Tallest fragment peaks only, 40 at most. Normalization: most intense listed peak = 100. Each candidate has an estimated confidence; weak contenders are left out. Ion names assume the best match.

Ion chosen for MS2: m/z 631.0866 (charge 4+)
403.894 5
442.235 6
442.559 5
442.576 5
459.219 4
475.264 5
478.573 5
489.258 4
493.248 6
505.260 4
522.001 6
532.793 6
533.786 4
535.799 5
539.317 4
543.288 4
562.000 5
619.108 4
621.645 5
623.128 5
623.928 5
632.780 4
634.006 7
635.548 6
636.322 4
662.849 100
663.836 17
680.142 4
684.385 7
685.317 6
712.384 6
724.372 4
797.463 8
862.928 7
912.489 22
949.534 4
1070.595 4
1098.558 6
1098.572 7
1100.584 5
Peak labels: 505.260 (y4); 532.793 (y9 2+); 662.849 (y11 2+ +PY); 442.235 (y11 3+); 712.384 (y12 2+ +V); 475.264 (y12 3+); 862.928 (y14 2+ +DW); 684.385 (b5); 797.463 (b6 +L); 912.489 (b7 +D); 1098.572 (b8 +W)
Sequence: DWRLILDWVPYINGKFKKDD
Posterior probability: 0.90
Modified residues: none
Theoretical neutral mass: 2520.3165 Da
Source protein: Cytochrome b-c1 complex subunit 10 (Uqcr11, Q9CPX8)
Residues: 37-56
Taxon: Mus musculus

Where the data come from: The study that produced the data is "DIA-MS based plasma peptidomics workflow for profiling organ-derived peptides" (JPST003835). Source organism: Mus musculus. Recorded for this sample: material: liver; extract: endogenous peptide extract. Note that the peptides were measured with no protease digestion. The measurements were made on timsTOF HT.